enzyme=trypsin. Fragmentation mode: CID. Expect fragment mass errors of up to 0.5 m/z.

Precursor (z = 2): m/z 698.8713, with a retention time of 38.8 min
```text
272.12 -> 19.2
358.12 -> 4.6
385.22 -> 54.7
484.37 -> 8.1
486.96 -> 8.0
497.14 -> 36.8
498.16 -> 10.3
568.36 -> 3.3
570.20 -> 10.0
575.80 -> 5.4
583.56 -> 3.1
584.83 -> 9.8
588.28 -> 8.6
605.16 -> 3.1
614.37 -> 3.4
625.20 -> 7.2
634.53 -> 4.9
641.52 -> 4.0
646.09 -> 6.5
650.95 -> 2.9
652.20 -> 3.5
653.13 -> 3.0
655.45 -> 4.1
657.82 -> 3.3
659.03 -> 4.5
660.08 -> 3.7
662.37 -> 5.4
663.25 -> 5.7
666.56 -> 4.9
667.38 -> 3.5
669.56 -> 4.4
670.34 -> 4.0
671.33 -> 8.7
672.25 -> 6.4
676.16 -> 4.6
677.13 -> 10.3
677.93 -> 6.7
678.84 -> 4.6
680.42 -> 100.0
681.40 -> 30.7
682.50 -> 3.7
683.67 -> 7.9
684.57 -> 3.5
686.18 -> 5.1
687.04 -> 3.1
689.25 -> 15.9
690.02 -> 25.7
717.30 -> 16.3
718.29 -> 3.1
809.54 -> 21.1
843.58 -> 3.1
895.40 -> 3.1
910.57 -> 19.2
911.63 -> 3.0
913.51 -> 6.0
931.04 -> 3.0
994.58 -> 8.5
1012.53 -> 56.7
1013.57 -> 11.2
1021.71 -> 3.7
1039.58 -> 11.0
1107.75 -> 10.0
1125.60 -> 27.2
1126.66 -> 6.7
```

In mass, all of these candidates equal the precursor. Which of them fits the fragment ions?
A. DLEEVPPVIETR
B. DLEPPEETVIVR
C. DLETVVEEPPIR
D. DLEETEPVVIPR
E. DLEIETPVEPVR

D. Number of matched b and y ions: 7 for A, 6 for B, 7 for C, 17 for D and 4 for E.

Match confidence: very strong
Interpreted peaks: 272.12 -> y2 | 358.12 -> b3 | 385.22 -> y3 | 484.37 -> y4 | 570.20 -> b5-H2O | 583.56 -> y5 | 584.83 -> y10²⁺ | 588.28 -> b5 | 641.52 -> y11²⁺ | 680.42 -> y6 | 681.40 -> y6 M+1 | 690.02 -> precursor-H2O²⁺ | 717.30 -> b6 | 718.29 -> b6 M+1 | 809.54 -> y7 | 895.40 -> b8-H2O | 910.57 -> y8 | 911.63 -> y8 M+1 | 913.51 -> b8 | 994.58 -> b9-H2O | 1012.53 -> b9 | 1013.57 -> b9 M+1 | 1039.58 -> y9 | 1125.60 -> b10 | 1126.66 -> b10 M+1